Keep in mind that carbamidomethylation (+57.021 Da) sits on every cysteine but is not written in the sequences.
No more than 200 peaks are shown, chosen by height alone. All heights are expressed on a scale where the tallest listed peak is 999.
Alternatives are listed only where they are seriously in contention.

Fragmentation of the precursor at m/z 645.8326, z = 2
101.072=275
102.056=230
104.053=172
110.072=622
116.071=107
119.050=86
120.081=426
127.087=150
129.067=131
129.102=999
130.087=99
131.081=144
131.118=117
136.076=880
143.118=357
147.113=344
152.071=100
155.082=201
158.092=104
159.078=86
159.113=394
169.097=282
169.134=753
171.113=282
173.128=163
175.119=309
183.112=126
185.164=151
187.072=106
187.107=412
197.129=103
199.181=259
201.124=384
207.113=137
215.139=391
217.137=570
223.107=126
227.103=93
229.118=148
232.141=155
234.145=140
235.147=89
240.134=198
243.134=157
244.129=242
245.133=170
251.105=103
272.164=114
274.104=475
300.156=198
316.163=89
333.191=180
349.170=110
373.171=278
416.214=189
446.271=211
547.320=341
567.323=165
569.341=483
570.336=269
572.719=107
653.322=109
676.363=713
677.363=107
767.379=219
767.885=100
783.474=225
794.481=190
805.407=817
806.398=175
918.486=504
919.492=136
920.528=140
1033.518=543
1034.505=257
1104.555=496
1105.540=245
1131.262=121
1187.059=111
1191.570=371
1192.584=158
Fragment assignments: 175.119: y1 +R, 232.141: y2 +G, 333.191: y3 +T, 446.271: y4 +L, 547.320: y5 +T, 676.363: y6 +E, 805.407: y7 +E, 918.486: y8 +L, 1033.518: y9 +D, 1104.555: y10 +A, 187.107: b2 +VS, 373.171: b4 +AD, 158.092: y1-NH3, 316.163: y3-NH3, 169.097: b2-H2O, 240.134: b3-H2O, 159.113: a2, 274.104: SAD internal, 300.156: ADL internal, 102.056: immonium E, 677.363: y6 M+1, 919.492: y8 M+1
Candidates, best first:
#1 VSADLEETLTGR, confident, 99%
Theoretical neutral mass: 1289.6463 Da; Mass error: +3.4 ppm; Explained intensity: 34%; From protein: Glycerol-3-phosphate dehydrogenase [NAD(P)+] (gpsA, B0MEA8); Position in protein: 61-72; Order taken from the database: V1-S2

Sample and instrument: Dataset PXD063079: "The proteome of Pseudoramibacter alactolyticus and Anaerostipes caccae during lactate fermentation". The study covers Anaerostipes caccae and Pseudoramibacter alactolyticus. Conditions of this sample: material: cells; time: mid-exponential phase. Digest: trypsin. The spectra come from Q Exactive, and fragmentation was by HCD.